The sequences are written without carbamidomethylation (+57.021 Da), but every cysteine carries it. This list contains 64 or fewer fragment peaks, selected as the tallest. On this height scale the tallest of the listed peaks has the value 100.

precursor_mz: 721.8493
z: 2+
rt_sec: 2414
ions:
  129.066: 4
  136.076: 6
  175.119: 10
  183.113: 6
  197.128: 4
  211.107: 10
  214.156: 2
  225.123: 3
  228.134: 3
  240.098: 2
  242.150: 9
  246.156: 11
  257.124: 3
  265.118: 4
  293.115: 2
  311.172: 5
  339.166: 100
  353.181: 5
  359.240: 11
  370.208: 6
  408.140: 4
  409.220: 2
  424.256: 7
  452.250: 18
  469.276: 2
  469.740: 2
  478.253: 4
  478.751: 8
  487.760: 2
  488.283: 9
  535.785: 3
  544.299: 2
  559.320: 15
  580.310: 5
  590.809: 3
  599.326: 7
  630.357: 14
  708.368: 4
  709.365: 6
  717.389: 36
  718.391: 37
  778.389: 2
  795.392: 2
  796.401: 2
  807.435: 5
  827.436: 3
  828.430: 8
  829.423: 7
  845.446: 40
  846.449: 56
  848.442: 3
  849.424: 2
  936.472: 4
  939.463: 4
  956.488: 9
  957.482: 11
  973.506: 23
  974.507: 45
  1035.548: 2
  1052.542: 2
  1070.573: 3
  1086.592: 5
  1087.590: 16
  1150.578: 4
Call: YEDVEGELVSFR [0.90]
Modified residues: none
Theoretical neutral mass: 1441.6725 Da
Intensity explained: 7%
Cleavages seen: 6 of 11
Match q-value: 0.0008
Order not shown by the fragments: Y1-E2, G6-V9, S10-F11
Assignments: [(136.076, "imm(Y)"), (175.119, "y1"), (265.118, "a2"), (293.115, "b2"), (408.140, "b3"), (409.220, "y3"), (807.435, "y7"), (936.472, "y8"), (1035.548, "y9"), (1150.578, "y10")]

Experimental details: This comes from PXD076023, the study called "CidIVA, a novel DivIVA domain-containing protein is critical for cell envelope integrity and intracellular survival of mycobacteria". Conditions of this sample: organism: Mycobacterium smegmatis; material: cell lysate immunoprecipitate; treatment: anti-FLAG pull-down; time: 12 h growth. Proteins were cut into peptides with trypsin. MS2 spectra: HCD, acquired on orbitrap.